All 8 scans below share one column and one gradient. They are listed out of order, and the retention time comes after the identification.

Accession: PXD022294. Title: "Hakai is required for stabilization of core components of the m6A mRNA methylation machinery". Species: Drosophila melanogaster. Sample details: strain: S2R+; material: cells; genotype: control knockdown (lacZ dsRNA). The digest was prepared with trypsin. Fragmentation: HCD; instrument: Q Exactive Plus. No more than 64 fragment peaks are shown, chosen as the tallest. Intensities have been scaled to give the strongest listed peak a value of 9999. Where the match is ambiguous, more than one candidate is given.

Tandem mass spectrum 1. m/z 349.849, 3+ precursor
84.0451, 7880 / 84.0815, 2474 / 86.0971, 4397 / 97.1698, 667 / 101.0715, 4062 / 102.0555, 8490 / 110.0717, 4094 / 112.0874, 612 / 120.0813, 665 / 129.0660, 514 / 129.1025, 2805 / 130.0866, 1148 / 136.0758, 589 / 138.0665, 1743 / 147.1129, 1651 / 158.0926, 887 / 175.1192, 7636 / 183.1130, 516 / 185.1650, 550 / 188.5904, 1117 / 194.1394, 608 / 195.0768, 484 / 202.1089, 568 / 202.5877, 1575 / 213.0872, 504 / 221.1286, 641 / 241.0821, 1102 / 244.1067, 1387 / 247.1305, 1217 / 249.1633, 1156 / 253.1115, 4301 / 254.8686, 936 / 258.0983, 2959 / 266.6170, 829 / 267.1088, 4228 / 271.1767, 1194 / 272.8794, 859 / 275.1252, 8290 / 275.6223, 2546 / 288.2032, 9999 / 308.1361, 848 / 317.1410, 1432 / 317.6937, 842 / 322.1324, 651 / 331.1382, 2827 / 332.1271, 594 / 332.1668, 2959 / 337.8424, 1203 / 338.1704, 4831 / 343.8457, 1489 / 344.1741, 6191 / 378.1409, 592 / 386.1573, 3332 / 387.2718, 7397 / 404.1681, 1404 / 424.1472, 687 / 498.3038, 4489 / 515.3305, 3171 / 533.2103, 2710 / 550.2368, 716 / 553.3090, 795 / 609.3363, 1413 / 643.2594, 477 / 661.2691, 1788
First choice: HHEEQVLR
Probability: 99%
Peak assignments: 84.05 -> E-18 immonium; 86.10 -> L/I immonium; 101.07 -> Q immonium; 102.06 -> E immonium; 110.07 -> H immonium; 112.09 -> R-17 immonium; 138.07 -> b_2^2; 158.09 -> y_1-17; 175.12 -> y_1; 194.14 -> y_3^2; 202.59 -> b_3^2; 247.13 -> a_2; 267.11 -> b_4^2; 271.18 -> y_2-17; 275.13 -> b_2; 288.20 -> y_2; 322.13 -> b_5-18^2; 331.14 -> b_5^2; 343.85 -> parent-18^3; 344.17 -> parent-17^3; 386.16 -> b_3-18; 387.27 -> y_3; 404.17 -> b_3; 498.30 -> y_4-17; 515.33 -> y_4; 533.21 -> b_4; 643.26 -> b_5-18; 661.27 -> b_5
Recorded at 16.7 min

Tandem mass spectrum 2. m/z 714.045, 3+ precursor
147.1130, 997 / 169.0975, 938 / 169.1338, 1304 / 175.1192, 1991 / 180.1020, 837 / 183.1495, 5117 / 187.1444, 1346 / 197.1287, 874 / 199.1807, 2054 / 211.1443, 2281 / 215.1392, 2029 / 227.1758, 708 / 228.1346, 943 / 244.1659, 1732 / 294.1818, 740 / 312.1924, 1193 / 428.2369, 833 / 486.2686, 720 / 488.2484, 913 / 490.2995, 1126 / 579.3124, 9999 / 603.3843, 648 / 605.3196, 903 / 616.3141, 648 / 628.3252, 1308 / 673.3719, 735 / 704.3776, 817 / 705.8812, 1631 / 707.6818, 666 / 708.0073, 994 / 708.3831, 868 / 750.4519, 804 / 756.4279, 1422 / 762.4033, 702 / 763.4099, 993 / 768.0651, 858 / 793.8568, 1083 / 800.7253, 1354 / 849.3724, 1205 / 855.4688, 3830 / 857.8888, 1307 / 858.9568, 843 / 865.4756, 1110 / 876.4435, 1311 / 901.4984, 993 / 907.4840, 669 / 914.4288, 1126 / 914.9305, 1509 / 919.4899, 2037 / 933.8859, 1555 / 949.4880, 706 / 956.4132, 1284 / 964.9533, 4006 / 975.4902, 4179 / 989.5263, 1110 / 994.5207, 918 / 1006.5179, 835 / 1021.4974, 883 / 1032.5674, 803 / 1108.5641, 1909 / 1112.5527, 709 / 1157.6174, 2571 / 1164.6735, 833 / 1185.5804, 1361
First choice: KTLVGEQYLNEDFITNKK
Probability: 99%
Peak assignments: 147.11 -> y_1; 490.30 -> y_4; 603.38 -> y_5; 750.45 -> y_6; 756.43 -> b_7; 865.48 -> y_7; 876.44 -> b_15^2; 919.49 -> b_8; 994.52 -> y_8; 1006.52 -> y_17^2; 1032.57 -> b_9; 1108.56 -> y_9
Recorded at 129.8 min

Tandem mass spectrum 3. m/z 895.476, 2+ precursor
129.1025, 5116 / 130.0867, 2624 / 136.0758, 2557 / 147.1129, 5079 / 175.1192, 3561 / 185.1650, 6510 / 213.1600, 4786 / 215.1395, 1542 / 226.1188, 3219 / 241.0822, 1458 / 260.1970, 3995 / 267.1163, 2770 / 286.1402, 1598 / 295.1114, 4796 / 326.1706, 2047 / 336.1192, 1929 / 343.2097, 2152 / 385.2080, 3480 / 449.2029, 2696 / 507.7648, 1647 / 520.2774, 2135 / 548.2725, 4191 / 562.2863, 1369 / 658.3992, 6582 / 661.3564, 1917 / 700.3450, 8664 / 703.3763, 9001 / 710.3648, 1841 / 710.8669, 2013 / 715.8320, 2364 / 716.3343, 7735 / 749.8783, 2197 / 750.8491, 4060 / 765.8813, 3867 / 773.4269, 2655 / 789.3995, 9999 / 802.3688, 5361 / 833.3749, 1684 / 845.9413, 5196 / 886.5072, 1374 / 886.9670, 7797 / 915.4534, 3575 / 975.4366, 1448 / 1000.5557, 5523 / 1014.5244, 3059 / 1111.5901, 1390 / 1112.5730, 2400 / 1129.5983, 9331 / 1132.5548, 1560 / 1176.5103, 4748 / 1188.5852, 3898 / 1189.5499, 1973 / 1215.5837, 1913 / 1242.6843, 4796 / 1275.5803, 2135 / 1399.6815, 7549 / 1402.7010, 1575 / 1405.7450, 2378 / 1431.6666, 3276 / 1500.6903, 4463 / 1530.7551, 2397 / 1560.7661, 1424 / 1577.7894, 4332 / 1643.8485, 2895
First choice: VLGDYIENLDRNQLK
Probability: 99%
Peak assignments: 129.10 -> y_1-18; 130.09 -> y_1-17; 136.08 -> Y immonium; 147.11 -> y_1; 185.17 -> a_2; 213.16 -> b_2; 260.20 -> y_2; 286.14 -> int LGD; 336.12 -> int GDY; 385.21 -> b_4; 449.20 -> int LGDY; 520.28 -> a_5; 548.27 -> b_5; 658.40 -> y_5; 661.36 -> b_6; 703.38 -> y_11^2; 765.88 -> b_13^2; 773.43 -> y_6; 789.40 -> y_13^2; 845.94 -> y_14^2; 886.51 -> y_7; 886.97 -> parent-17^2; 1000.56 -> y_8; 1111.59 -> y_9-18; 1112.57 -> y_9-17; 1129.60 -> y_9; 1132.55 -> b_10; 1242.68 -> y_10; 1402.70 -> b_12; 1405.75 -> y_11; 1530.76 -> b_13; 1560.77 -> y_13-17; 1577.79 -> y_13; 1643.85 -> b_14
Recorded at 144.1 min

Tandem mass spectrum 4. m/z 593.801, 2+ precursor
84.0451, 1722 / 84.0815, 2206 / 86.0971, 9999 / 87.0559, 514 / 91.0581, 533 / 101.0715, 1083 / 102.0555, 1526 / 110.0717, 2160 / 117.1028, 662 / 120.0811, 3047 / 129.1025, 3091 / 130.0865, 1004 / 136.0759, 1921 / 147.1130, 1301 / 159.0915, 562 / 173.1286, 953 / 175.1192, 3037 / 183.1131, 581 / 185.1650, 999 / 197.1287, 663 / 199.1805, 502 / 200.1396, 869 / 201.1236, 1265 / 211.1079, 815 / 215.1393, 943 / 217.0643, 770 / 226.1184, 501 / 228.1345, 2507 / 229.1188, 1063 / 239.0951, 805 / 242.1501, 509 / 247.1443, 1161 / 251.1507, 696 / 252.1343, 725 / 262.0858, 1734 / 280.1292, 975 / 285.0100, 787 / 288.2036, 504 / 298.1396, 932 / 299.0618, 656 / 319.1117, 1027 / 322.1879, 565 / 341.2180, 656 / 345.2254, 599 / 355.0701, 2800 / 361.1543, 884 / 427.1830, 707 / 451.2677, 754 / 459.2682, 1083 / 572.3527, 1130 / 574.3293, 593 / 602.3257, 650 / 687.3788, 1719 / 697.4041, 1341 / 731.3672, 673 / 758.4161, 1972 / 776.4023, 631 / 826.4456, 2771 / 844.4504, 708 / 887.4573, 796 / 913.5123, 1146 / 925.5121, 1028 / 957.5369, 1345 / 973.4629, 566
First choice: M(ox)NVEFVYLR
Probability: 99%
Peak assignments: 84.05 -> E-18 immonium; 86.10 -> L/I immonium; 87.06 -> N immonium; 102.06 -> E immonium; 120.08 -> F immonium; 136.08 -> Y immonium; 175.12 -> y_1; 262.09 -> b_2; 288.20 -> y_2; 361.15 -> b_3; 451.27 -> y_3; 697.40 -> y_5; 826.45 -> y_6; 925.51 -> y_7
Recorded at 134.2 min

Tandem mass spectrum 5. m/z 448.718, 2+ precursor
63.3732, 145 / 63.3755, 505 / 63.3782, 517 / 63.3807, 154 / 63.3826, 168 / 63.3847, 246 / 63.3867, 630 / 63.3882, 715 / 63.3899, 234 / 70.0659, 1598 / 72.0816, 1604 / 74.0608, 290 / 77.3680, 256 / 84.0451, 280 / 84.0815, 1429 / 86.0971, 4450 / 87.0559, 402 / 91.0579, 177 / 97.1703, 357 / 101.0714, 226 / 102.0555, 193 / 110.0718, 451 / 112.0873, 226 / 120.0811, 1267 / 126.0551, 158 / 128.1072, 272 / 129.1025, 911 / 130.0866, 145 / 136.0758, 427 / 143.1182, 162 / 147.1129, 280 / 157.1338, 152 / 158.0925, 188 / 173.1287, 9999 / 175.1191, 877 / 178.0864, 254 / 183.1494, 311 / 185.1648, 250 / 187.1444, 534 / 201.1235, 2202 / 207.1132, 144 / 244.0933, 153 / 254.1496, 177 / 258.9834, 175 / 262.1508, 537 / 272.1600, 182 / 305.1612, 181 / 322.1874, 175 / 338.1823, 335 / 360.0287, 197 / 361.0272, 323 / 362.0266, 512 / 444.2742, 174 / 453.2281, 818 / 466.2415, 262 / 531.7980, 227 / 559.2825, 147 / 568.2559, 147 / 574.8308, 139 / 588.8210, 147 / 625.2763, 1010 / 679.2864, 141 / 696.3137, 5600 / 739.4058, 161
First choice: SIAGDMFR
Probability: 99%
Peak assignments: 86.10 -> L/I immonium; 112.09 -> R-17 immonium; 120.08 -> F immonium; 158.09 -> y_1-17; 173.13 -> a_2; 175.12 -> y_1; 201.12 -> b_2; 244.09 -> int AGD; 254.15 -> b_3-18; 272.16 -> b_3; 305.16 -> y_2-17; 322.19 -> y_2; 453.23 -> y_3; 568.26 -> y_4; 625.28 -> y_5; 679.29 -> y_6-17; 696.31 -> y_6
Recorded at 103.8 min

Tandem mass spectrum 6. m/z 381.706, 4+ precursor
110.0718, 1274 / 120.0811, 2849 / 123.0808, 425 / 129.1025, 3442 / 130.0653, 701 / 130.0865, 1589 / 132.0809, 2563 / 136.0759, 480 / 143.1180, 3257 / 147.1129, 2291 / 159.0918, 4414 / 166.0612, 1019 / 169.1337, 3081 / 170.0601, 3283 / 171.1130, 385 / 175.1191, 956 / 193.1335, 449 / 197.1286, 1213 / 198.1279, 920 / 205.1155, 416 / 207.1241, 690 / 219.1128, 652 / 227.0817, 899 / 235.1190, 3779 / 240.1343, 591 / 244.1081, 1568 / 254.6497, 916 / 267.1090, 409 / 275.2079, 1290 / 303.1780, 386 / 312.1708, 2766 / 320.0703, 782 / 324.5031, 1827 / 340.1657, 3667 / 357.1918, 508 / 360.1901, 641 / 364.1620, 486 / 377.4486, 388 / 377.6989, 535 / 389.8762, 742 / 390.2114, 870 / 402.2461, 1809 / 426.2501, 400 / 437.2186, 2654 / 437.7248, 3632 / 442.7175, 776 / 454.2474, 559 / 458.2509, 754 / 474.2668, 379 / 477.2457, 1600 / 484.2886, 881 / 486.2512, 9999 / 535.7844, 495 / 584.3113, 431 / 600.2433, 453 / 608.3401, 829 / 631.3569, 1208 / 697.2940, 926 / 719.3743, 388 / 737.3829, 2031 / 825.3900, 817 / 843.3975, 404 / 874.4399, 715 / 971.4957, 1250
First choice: WGIPVPHEGFEKK
Probability: 99%
Peak assignments: 110.07 -> H immonium; 120.08 -> F immonium; 129.10 -> y_1-18; 130.09 -> y_1-17; 143.12 -> int GI-28; 147.11 -> y_1; 159.09 -> W immonium; 169.13 -> int PV-28; 171.11 -> int GI; 197.13 -> int PV; 207.12 -> int PH-28; 235.12 -> int PH; 244.11 -> b_2; 267.11 -> int HE; 275.21 -> y_2; 324.50 -> y_8^3; 357.19 -> b_3; 360.19 -> y_6-18^2; 364.16 -> int PHE; 377.45 -> parent-17^4; 377.70 -> parent-17^4 isotope; 389.88 -> y_10^3; 390.21 -> y_10^3 isotope; 426.25 -> a_4; 437.72 -> y_7^2; 454.25 -> b_4; 477.25 -> y_8-18^2; 486.25 -> y_8^2; 535.78 -> y_9^2; 584.31 -> y_10^2; 608.34 -> y_5; 697.29 -> int PHEGFE; 719.37 -> y_6-18; 737.38 -> y_6; 874.44 -> y_7; 971.50 -> y_8
Recorded at 119.4 min

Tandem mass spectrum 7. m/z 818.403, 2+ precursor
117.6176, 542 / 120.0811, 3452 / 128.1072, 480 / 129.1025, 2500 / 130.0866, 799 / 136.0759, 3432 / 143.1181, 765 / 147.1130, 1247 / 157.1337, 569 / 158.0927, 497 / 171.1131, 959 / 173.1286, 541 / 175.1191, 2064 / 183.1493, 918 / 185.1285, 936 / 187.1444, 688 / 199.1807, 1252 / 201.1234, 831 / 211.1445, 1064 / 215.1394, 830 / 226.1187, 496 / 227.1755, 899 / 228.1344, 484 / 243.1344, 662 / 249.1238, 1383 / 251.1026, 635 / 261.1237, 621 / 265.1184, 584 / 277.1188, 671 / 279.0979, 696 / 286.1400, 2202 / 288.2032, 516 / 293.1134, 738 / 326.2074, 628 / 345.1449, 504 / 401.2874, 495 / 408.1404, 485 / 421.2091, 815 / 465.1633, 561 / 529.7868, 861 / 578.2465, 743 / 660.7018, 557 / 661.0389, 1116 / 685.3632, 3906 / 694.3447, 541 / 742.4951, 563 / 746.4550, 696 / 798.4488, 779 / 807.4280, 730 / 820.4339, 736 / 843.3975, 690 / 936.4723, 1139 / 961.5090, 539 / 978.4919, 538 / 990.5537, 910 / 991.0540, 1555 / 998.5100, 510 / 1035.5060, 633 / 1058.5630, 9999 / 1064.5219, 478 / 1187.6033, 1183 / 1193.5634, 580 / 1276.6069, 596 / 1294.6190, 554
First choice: GLDYEPYLPNIEGR
Probability: 99%
Peak assignments: 136.08 -> Y immonium; 143.12 -> a_2; 158.09 -> y_1-17; 171.11 -> b_2; 175.12 -> y_1; 183.15 -> int LP-28; 211.14 -> int LP; 215.14 -> int IE-28; 228.13 -> int NI; 243.13 -> int IE; 251.10 -> int DY-28; 261.12 -> int PY; 265.12 -> int YE-28; 279.10 -> int DY; 286.14 -> b_3; 293.11 -> int YE; 408.14 -> int DYE; 529.79 -> y_9^2; 578.25 -> b_5; 685.36 -> y_6; 798.45 -> y_7; 961.51 -> y_8; 1058.56 -> y_9; 1187.60 -> y_10
Recorded at 170.5 min

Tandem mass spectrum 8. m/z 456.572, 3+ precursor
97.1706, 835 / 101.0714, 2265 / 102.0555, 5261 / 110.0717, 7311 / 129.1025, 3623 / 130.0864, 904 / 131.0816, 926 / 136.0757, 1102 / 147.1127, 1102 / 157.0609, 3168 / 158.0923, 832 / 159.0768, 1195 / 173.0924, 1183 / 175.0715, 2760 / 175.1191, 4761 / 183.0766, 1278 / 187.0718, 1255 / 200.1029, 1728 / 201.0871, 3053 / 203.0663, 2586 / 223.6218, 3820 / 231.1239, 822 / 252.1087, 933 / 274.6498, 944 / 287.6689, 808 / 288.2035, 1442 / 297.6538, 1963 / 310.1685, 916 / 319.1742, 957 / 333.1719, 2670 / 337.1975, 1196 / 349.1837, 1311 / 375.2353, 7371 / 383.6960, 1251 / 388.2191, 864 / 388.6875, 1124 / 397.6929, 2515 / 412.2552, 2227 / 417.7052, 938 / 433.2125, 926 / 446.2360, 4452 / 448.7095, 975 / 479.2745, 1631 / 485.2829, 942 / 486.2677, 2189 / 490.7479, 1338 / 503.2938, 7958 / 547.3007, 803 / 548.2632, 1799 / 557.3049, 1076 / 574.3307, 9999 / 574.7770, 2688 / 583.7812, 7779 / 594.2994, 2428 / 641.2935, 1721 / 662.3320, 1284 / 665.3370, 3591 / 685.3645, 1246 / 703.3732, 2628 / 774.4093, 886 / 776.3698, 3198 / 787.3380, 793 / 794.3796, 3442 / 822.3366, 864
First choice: KHAAADAEAQSLR
Probability: 99%
Peak assignments: 101.07 -> Q immonium; 102.06 -> E immonium; 110.07 -> H immonium; 158.09 -> y_1-17; 159.08 -> int AD-28; 173.09 -> int AE-28; 175.12 -> y_1; 183.08 -> int AE-18; 187.07 -> int AD; 200.10 -> int AQ; 201.09 -> int AE; 287.67 -> y_5^2; 288.20 -> y_2; 297.65 -> b_6^2; 333.17 -> b_7^2; 337.20 -> b_3; 375.24 -> y_3; 388.69 -> b_8-18^2; 397.69 -> b_8^2; 433.21 -> b_9^2; 479.27 -> b_5; 485.28 -> y_4-18; 486.27 -> y_4-17; 503.29 -> y_4; 557.30 -> y_5-17; 574.33 -> y_5; 594.30 -> b_6; 665.34 -> b_7; 685.36 -> y_6-18; 703.37 -> y_6; 774.41 -> y_7; 776.37 -> b_8-18; 794.38 -> b_8
Recorded at 25.5 min